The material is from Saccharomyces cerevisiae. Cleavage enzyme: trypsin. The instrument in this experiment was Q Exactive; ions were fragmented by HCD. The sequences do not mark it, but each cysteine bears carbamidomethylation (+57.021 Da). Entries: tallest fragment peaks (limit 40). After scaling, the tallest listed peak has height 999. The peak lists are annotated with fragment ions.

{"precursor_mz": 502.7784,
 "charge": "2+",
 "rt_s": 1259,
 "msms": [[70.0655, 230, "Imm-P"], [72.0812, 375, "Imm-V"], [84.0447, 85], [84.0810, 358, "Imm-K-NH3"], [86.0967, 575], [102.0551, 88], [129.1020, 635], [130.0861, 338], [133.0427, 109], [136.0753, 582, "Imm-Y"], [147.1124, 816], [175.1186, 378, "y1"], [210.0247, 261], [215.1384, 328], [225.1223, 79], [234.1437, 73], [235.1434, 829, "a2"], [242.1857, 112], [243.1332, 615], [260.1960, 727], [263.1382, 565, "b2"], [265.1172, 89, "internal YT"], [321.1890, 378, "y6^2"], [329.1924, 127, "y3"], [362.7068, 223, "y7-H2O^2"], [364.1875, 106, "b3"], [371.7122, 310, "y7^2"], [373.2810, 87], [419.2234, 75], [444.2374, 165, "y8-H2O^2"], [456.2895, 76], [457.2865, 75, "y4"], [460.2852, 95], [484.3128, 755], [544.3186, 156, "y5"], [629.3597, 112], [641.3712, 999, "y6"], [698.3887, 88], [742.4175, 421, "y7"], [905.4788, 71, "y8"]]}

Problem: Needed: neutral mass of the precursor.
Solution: 1003.542 Da, found by subtracting 1.00728 from the m/z and multiplying the difference by 2.

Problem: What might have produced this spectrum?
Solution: VYTPSKGPR, probability 0.99

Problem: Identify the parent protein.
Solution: 3-isopropylmalate dehydratase (LEU1, P07264), residues 2 to 10.

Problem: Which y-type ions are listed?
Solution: y1, y3, y4, y5, y6, y7 and y8.